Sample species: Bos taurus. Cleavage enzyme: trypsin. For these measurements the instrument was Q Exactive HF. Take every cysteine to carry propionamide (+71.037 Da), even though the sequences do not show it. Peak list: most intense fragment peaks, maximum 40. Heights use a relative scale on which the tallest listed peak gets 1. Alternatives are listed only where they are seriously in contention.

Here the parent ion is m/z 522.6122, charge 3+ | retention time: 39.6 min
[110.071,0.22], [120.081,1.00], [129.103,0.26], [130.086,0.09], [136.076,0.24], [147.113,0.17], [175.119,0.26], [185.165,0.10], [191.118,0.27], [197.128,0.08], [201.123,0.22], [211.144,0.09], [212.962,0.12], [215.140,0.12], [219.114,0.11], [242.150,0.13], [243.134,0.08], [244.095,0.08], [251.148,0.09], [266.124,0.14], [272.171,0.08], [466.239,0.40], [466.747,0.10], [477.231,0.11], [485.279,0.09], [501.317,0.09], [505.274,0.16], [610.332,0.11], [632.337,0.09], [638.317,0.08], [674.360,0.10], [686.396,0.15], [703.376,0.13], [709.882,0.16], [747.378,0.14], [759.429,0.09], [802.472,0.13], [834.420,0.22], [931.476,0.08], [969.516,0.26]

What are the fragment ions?
175.119 y1 | 501.317 y4 | 686.396 y6 | 969.516 y9 | 610.332 y11(2+) | 674.360 y13(2+) | 709.882 y14(2+) | 219.114 b2 | 638.317 b13-NH3(2+) | 191.118 a2 | 266.124 int GAH | 110.071 immonium H | 120.081 immonium F

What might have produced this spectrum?
FAGAHLGPEGQNLVR
Assignment confidence: 99%

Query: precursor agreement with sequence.
That is an error of +2.4 ppm, since the calculated m/z is 522.6110.

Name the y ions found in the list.
y1, y4, y6, y9, y11, y13 and y14.